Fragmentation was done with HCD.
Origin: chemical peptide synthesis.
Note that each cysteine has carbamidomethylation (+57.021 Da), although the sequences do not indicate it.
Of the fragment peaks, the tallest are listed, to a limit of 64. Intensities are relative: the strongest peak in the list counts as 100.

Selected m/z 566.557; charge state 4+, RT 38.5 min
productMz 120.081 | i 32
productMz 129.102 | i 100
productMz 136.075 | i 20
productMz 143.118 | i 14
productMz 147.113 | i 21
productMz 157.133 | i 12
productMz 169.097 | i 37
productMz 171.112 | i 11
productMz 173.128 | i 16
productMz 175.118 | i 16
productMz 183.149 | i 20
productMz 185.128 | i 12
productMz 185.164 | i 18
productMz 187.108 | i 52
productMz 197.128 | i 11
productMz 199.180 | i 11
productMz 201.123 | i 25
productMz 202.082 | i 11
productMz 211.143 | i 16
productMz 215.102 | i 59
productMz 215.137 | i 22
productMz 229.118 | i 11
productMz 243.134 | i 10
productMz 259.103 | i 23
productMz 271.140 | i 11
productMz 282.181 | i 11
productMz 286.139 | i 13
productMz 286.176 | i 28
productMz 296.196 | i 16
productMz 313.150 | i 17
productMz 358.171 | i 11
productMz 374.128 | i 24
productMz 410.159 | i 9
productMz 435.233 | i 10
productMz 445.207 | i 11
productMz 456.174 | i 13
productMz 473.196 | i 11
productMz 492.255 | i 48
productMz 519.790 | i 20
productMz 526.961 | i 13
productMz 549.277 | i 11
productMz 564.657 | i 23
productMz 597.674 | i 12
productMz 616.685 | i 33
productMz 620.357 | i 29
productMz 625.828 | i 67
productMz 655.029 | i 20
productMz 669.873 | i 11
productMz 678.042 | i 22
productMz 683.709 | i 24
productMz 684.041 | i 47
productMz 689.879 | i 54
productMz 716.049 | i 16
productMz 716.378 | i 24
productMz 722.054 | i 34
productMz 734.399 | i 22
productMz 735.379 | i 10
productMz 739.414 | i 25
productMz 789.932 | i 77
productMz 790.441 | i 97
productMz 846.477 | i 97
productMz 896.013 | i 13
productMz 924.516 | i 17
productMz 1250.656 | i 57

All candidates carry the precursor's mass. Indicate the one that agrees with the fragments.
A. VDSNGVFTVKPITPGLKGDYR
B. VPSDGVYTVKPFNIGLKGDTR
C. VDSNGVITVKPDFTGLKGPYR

It's C: VDSNGVITVKPDFTGLKGPYR.

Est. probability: 99%
Assignments: 175.118: y1, 435.233: y3, 492.255: y4, 620.357: y5, 519.790: y9^2, 1250.656: y11, 625.828: y11^2, 689.879: y12^2, 739.414: y13^2, 789.932: y14^2, 526.961: y14^3, 846.477: y15^2, 564.657: y15^3, 896.013: y16^2, 597.674: y16^3, 924.516: y17^2, 616.685: y17^3, 683.709: y19^3, 722.054: y20^3, 215.102: b2, 473.196: b5, 456.174: b5-17, 187.108: a2, 445.207: a5, 143.118: int. GL-28, 171.112: int. GL, 173.128: int. TV-28, 197.128: int. IT-18, 201.123: int. TV, 202.082: int. SN, 215.137: int. IT, 259.103: int. SNG, 271.140: int. NGV, 358.171: int. SNGV, 374.128: int. DSNG, 120.081: imm. F, 136.075: imm. Y, 684.041: y19^3 M+1, 790.441: y14^2 M+1